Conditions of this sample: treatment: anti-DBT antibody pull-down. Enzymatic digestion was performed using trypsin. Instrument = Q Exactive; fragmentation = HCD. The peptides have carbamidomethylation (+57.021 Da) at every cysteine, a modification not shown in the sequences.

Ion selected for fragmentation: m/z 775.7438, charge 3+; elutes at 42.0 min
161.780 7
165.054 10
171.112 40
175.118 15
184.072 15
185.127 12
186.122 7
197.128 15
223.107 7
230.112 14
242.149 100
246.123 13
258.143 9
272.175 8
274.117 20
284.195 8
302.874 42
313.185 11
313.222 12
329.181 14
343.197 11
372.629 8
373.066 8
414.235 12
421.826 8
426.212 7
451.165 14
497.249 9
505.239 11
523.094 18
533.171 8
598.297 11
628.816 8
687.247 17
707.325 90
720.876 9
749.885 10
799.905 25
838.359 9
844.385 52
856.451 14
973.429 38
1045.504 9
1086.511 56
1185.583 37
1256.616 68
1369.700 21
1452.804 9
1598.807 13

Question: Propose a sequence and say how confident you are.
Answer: GLAVSWLTGAIAVLEHPCAFGR, 0.99

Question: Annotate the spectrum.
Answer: {"171.112": "b2", "175.118": "y1", "185.127": "internal LA", "230.112": "internal TGA", "242.149": "b3", "246.123": "internal SW-CO", "258.143": "internal AVS", "274.117": "internal SW", "284.195": "internal LAV", "313.185": "internal GAIA", "343.197": "internal LTGA", "628.816": "y11^2", "707.325": "y6", "720.876": "y13^2", "799.905": "y15^2", "844.385": "y7", "856.451": "y16^2", "973.429": "y8", "1086.511": "y9", "1185.583": "y10", "1256.616": "y11", "1369.700": "y12", "1598.807": "y15"}

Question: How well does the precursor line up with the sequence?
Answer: theoretical_mz=775.7439; error=-0.2 ppm.

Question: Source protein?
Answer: E3 ubiquitin-protein ligase NHLRC1 (Nhlrc1, Q8BR37), residues 268 to 289.